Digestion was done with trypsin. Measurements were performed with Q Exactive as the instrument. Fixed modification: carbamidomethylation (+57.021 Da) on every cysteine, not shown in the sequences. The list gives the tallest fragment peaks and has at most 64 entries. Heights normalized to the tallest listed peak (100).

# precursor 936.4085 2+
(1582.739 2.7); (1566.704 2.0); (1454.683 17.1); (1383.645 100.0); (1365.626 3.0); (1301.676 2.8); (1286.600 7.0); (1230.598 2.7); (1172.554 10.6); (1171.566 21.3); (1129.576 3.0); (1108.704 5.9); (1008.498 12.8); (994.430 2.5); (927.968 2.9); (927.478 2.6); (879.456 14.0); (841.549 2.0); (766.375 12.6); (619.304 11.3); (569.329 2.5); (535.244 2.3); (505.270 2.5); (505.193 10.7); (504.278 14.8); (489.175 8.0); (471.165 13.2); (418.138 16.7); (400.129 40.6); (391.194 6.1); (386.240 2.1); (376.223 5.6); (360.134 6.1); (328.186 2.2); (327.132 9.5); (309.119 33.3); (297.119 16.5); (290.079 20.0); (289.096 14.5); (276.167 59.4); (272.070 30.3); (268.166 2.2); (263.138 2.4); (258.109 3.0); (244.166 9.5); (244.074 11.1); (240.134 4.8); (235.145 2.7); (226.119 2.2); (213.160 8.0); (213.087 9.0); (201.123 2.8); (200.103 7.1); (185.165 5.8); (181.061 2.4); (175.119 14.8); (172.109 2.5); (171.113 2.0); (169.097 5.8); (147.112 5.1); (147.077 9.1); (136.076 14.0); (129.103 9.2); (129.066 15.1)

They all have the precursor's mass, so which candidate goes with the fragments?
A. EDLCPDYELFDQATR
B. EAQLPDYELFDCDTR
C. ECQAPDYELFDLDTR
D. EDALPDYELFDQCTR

Best fit: C
Series b and y, matched ions: 2 for A, 3 for B, 16 for C and 2 for D.

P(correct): 0.99
Marked peaks:
ion	m/z
y1	175.119
y2	276.167
y3	391.194
y4	504.278
y5	619.304
y6	766.375
y7	879.456
y8	1008.498
y9	1171.566
y10	1286.600
y11	1383.645
y12	1454.683
y13	1582.739
b2	290.079
b3	418.138
b4	489.175
y11-H2O	1365.626
b2-H2O	272.070
b3-H2O	400.129
b4-H2O	471.165
internal AP	169.097
internal QA-CO	172.109
internal QA	200.103
internal PD	213.087
internal CQ	289.096
internal CQA	360.134
internal PDYE	505.193
immonium Y	136.076